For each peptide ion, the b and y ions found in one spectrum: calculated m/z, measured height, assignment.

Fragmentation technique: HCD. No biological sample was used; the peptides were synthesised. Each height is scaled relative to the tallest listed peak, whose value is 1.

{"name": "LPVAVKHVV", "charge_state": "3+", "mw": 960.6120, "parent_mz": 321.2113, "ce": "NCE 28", "moz": [652.414, 354.214, 424.771, 482.309, 751.482, 376.245, 217.155, 581.377, 326.711, 118.086, 211.144, 381.250, 291.192, 310.213, 373.240, 608.413, 480.318], "int": [1.000, 0.892, 0.595, 0.341, 0.316, 0.244, 0.224, 0.202, 0.153, 0.126, 0.048, 0.031, 0.025, 0.017, 0.013, 0.012, 0.006], "ion": ["y(6)", "y(3)", "y(8)(2+)", "y(4)", "y(7)", "y(7)(2+)", "y(2)", "y(5)", "y(6)(2+)", "y(1)", "b(2)", "b(4)", "y(5)(2+)", "b(3)", "b(7)(2+)", "b(6)", "b(5)"]}

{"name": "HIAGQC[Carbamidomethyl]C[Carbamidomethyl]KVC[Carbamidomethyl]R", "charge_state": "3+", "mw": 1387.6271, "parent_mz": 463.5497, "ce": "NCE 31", "moz": [569.749, 626.291, 534.231, 251.150, 434.218, 562.313, 722.344, 335.150, 175.119, 882.374, 507.267], "int": [1.000, 0.534, 0.351, 0.332, 0.224, 0.193, 0.187, 0.140, 0.138, 0.126, 0.098], "ion": ["y(9)(2+)", "y(10)(2+)", "y(8)(2+)", "b(2)", "y(3)", "y(4)", "y(5)", "y(2)", "y(1)", "y(6)", "b(5)"]}

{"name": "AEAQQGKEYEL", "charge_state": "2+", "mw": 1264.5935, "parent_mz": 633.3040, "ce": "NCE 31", "moz": [201.087, 738.367, 842.400, 132.102, 272.124, 1065.521, 1005.464, 866.425, 400.183, 528.241, 1134.506, 681.345, 261.145, 421.704, 713.358], "int": [1.000, 0.590, 0.397, 0.347, 0.289, 0.210, 0.210, 0.193, 0.172, 0.133, 0.110, 0.082, 0.068, 0.065, 0.054], "ion": ["b(2)", "y(6)", "b(8)", "y(1)", "b(3)", "y(9)", "b(9)", "y(7)", "b(4)", "b(5)", "b(10)", "y(5)", "y(2)", "b(8)(2+)", "b(7)"]}

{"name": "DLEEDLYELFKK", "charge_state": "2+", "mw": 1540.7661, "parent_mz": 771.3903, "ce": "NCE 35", "moz": [229.118, 827.466, 1184.620, 1055.577, 358.161, 422.276, 535.360, 275.208, 1313.662, 664.403, 940.550, 147.113, 487.203, 657.335, 602.230, 715.314, 592.814, 713.877, 528.292, 470.779, 1007.420, 878.378, 414.237], "int": [1.000, 0.496, 0.457, 0.447, 0.443, 0.421, 0.349, 0.342, 0.322, 0.292, 0.277, 0.183, 0.144, 0.134, 0.133, 0.075, 0.065, 0.052, 0.040, 0.037, 0.032, 0.030, 0.010], "ion": ["b(2)", "y(6)", "y(9)", "y(8)", "b(3)", "y(3)", "y(4)", "y(2)", "y(10)", "y(5)", "y(7)", "y(1)", "b(4)", "y(10)(2+)", "b(5)", "b(6)", "y(9)(2+)", "y(11)(2+)", "y(8)(2+)", "y(7)(2+)", "b(8)", "b(7)", "y(6)(2+)"]}

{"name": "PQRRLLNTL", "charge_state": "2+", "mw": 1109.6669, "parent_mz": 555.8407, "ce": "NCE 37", "moz": [233.150, 132.102, 269.664, 538.321, 439.770, 226.119, 382.748, 490.293, 729.462, 507.314, 347.193], "int": [1.000, 0.974, 0.963, 0.898, 0.735, 0.721, 0.721, 0.702, 0.646, 0.598, 0.352], "ion": ["y(2)", "y(1)", "b(4)(2+)", "b(4)", "b(7)(2+)", "b(2)", "b(6)(2+)", "b(8)(2+)", "y(6)", "y(8)(2+)", "y(3)"]}

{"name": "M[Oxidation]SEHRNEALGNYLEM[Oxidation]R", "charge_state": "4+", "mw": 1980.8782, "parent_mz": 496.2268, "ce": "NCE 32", "moz": [628.278, 451.197, 486.204, 571.256, 542.746, 564.281, 709.810, 450.685, 322.154, 175.119, 971.400, 282.644, 727.344, 1255.548, 364.176, 900.363, 1141.505, 235.075, 511.237, 381.173, 386.164, 364.117, 1084.484, 540.263], "int": [1.000, 0.763, 0.417, 0.298, 0.289, 0.242, 0.177, 0.150, 0.149, 0.091, 0.045, 0.039, 0.036, 0.032, 0.027, 0.024, 0.024, 0.021, 0.017, 0.012, 0.012, 0.011, 0.010, 0.010], "ion": ["b(11)(2+)", "y(3)", "b(8)(2+)", "b(10)(2+)", "b(9)(2+)", "y(4)", "b(12)(2+)", "b(7)(2+)", "y(2)", "y(1)", "b(8)", "y(4)(2+)", "y(5)", "b(11)", "y(5)(2+)", "b(7)", "b(10)", "b(2)", "b(13)(3+)", "b(10)(3+)", "b(6)(2+)", "b(3)", "b(9)", "y(13)(3+)"]}

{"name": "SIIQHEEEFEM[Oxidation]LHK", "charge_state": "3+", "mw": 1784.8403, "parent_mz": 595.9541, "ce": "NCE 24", "moz": [793.369, 201.123, 672.798, 736.827, 820.402, 410.705, 966.453, 147.113, 314.207, 284.172, 544.291, 604.269, 837.410, 949.445, 475.226, 483.730, 849.911, 1078.487, 397.256, 695.303, 1207.530, 419.209, 337.171, 1344.589, 579.325, 1113.521, 272.649, 621.786, 442.266, 539.747, 708.367, 557.264, 1242.564, 1502.683, 354.687, 1389.599, 751.845], "int": [1.000, 0.260, 0.249, 0.139, 0.057, 0.049, 0.045, 0.040, 0.034, 0.027, 0.027, 0.020, 0.019, 0.018, 0.017, 0.015, 0.014, 0.014, 0.013, 0.013, 0.013, 0.012, 0.011, 0.011, 0.009, 0.008, 0.007, 0.006, 0.006, 0.005, 0.005, 0.004, 0.003, 0.003, 0.002, 0.002, 0.001], "ion": ["y(12)(2+)", "b(2)", "y(10)(2+)", "y(11)(2+)", "y(6)", "y(6)(2+)", "b(8)", "y(1)", "b(3)", "y(2)", "y(4)", "y(9)(2+)", "b(7)", "y(7)", "y(7)(2+)", "b(8)(2+)", "y(13)(2+)", "y(8)", "y(3)", "b(11)(2+)", "y(9)", "b(7)(2+)", "y(5)(2+)", "y(10)", "b(5)", "b(9)", "y(4)(2+)", "b(10)(2+)", "b(4)", "y(8)(2+)", "b(6)", "b(9)(2+)", "b(10)", "b(12)", "b(6)(2+)", "b(11)", "b(12)(2+)"]}

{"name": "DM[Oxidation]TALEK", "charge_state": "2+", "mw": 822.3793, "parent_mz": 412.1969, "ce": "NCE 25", "moz": [561.324, 708.360, 460.277, 147.113, 263.070, 389.239, 276.155, 354.683, 364.117, 435.154, 548.238], "int": [1.000, 0.335, 0.296, 0.256, 0.195, 0.190, 0.181, 0.086, 0.038, 0.032, 0.017], "ion": ["y(5)", "y(6)", "y(4)", "y(1)", "b(2)", "y(3)", "y(2)", "y(6)(2+)", "b(3)", "b(4)", "b(5)"]}

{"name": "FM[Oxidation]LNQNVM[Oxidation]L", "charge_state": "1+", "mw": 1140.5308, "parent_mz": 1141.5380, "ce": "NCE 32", "moz": [295.111, 650.297, 522.238, 408.195, 279.137, 863.408, 764.340, 378.206, 620.307, 492.249, 734.350], "int": [1.000, 0.483, 0.425, 0.421, 0.406, 0.350, 0.249, 0.162, 0.079, 0.076, 0.047], "ion": ["b(2)", "b(5)", "b(4)", "b(3)", "y(2)", "b(7)", "b(6)", "y(3)", "y(5)", "y(4)", "y(6)"]}